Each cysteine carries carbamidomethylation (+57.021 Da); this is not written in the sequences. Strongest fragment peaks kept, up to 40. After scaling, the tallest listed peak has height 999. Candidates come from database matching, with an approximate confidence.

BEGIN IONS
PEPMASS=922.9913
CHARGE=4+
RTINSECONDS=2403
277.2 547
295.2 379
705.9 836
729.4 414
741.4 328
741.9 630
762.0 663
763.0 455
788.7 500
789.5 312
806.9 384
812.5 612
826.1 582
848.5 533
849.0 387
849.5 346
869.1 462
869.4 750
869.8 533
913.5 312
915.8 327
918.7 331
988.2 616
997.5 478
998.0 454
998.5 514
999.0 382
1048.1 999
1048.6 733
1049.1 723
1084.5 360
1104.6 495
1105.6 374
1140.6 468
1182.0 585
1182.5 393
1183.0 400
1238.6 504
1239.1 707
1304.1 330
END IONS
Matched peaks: b(12)²⁺ at 705.9; b(13)²⁺ at 741.4; y(8) at 812.5; b(15)²⁺ at 848.5; parent-H2O⁴⁺ at 918.7; y(28)³⁺ at 988.2; y(19)²⁺ at 997.5; y(20)²⁺ at 1048.1; b(19)²⁺ at 1084.5; y(21)²⁺ at 1104.6; y(22)²⁺ at 1140.6; b(10) at 1182.5
Putative peptide: IKNVCLPPEMEVALTEDQVPALKTEAPLAKDGVL [weak, 60%]

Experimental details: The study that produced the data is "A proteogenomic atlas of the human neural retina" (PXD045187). Sample: Homo sapiens. The sample: material: neural retina; clinical group: healthy (no visual impairment). Digested with chymotrypsin. Analysis was carried out on timsTOF Pro 2. Expect fragment mass errors of up to 0.5 m/z.